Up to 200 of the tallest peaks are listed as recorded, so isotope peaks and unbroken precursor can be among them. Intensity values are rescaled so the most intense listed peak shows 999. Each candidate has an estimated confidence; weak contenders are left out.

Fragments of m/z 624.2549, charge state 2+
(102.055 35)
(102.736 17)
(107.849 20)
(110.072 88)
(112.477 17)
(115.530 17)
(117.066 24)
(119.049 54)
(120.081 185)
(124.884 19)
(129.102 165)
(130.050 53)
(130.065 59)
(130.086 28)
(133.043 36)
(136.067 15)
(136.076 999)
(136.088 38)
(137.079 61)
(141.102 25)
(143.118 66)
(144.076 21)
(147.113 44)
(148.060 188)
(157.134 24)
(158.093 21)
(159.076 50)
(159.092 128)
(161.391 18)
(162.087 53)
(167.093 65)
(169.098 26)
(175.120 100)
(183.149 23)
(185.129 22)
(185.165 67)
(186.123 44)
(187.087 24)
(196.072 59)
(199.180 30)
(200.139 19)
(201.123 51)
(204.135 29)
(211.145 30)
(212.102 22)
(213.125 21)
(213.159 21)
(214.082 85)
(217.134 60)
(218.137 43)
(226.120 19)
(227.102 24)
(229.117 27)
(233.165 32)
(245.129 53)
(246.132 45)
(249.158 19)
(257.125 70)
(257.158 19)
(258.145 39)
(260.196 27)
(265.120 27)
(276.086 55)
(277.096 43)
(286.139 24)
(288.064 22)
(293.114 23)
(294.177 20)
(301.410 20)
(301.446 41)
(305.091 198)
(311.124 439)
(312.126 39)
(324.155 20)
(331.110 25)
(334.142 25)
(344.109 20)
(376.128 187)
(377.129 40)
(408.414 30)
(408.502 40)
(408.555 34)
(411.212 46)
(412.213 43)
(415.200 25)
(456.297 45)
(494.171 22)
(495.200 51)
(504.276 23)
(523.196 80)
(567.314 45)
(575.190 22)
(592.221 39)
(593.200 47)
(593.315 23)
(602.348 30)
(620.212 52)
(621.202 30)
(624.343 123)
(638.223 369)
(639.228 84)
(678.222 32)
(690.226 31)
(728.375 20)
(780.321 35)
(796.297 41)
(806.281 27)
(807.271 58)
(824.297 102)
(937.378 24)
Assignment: [+57.0215]-SC[+57.0215]AFDWIYE
Assignment confidence: 0.90
Competing matches: none
Precursor mass error: -1.0 ppm; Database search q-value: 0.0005; From protein: Nucleoside diphosphate kinase (NME2, A0A9L0SKQ6); Residues: 407-415; Organism: Equus caballus; Measured neutral mass: 1246.495 Da; Stretches of unproven order: S1-C2
Fragment assignments: 148.060 [y1] | 311.124 [y2] | 305.091 [b2] | 376.128 [b3] | 523.196 [b4] | 638.223 [b5] | 824.297 [b6] | 937.378 [b7] | 130.050 [y1-H2O] | 293.114 [y2-H2O] | 620.212 [b5-H2O] | 117.066 [a1] | 277.096 [a2] | 495.200 [a4] | 415.200 [int. DWI] | 494.171 [int. C[+57.0215]AFD] | 102.055 [immonium E] | 120.081 [immonium F] | 133.043 [immonium C(cam)] | 136.076 [immonium Y] | 159.092 [immonium W] | 137.079 [immonium Y isotope] | 312.126 [y2 isotope] | 377.129 [b3 isotope] | 639.228 [b5 isotope]

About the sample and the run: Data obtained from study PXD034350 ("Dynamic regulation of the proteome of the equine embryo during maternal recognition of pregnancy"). The sample comes from Equus caballus. The sample: material: embryo (conceptus). The proteins had been digested by trypsin. The spectra come from Q Exactive HF, and fragmentation was by HCD.